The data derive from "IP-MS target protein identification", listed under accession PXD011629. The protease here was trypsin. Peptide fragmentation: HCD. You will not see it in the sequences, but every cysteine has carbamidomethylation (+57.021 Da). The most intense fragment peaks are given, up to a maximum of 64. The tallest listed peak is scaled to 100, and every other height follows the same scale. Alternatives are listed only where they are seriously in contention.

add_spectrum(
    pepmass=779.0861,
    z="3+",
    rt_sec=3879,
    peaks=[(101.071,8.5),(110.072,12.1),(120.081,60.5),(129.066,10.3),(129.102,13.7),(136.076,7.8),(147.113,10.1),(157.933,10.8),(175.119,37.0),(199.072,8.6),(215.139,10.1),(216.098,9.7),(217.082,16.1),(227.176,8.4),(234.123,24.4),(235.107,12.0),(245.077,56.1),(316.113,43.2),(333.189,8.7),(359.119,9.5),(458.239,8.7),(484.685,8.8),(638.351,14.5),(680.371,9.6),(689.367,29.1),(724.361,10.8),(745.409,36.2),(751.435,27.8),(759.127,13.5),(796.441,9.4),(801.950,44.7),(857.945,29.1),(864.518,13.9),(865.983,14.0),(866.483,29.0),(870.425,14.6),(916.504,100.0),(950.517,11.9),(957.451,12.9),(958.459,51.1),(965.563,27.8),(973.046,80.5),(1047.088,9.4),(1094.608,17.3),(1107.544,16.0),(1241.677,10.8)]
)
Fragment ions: no ion series assigned
First choice: unidentified